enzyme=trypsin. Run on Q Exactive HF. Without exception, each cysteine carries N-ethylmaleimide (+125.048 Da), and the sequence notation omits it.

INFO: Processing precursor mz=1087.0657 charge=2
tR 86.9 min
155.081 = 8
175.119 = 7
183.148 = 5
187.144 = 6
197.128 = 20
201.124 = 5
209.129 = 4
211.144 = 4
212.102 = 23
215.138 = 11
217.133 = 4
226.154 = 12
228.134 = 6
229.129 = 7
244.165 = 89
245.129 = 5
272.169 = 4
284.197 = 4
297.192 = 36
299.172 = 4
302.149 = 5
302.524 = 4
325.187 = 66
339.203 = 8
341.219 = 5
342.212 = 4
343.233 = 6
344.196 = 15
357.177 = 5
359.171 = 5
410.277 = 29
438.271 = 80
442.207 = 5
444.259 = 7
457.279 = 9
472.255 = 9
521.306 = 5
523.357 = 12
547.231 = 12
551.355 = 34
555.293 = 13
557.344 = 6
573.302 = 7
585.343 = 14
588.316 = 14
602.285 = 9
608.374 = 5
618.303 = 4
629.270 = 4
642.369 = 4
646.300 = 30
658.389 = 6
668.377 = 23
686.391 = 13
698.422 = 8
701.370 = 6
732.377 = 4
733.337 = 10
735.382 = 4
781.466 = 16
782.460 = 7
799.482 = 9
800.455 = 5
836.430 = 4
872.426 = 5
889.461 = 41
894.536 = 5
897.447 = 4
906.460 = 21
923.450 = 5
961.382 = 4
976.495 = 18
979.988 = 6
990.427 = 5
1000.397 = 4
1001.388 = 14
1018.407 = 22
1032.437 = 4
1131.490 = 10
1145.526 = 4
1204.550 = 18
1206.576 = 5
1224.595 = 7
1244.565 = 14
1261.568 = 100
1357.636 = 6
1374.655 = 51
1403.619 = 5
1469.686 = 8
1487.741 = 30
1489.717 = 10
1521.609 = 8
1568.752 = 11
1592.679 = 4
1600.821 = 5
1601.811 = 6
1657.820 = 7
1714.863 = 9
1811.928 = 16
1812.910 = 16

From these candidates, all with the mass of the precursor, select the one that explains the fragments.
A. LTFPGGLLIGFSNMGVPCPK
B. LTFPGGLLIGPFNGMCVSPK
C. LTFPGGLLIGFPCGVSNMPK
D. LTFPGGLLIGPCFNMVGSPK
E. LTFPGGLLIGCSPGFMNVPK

E: LTFPGGLLIGCSPGFMNVPK.

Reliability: 0.99
Ions assigned: 1261.568 y11+ | 244.165 y2+ | 438.271 int. PGGLL | 325.187 int. PGGL | 1374.655 y12+ | 889.461 y8+ | 551.355 int. PGGLLI | 1487.741 y13+ | 646.300 int. PGFMNV | 668.377 b7-H2O+ | 212.102 int. PGG | 906.460 y17++ | 197.128 b2-H2O+ | 1204.550 y10+ | 976.495 y9+ | 1811.928 y17+ | 781.466 b8-H2O+ | 344.196 b3-H2O+ | 588.316 y5+ | 555.293 b6-H2O+ | 686.391 b7+ | 226.154 y2-H2O+ | 547.231 int. PGFMN | 215.138 b2+ | 457.279 y4+ | 799.482 b8+ | 1714.863 y16+ | 155.081 int. PG | 1657.820 y15+ | 573.302 b6+ | 1357.636 y12-NH3+ | 343.233 y3+ | 228.134 int. GGL | 187.144 a2+ | 1601.811 y14+ 13C | 658.389 a7+ | 979.988 y18++ | 302.149 int. FPG | 894.536 b9-H2O+ | 359.171 int. FPGG | 245.129 int. FP | 872.426 y8-NH3+ | 341.219 int. GGLL | 1600.821 y14+ | 897.447 y17-H2O++ | 284.197 int. GLL | 735.382 y6+ | 217.133 int. FP-CO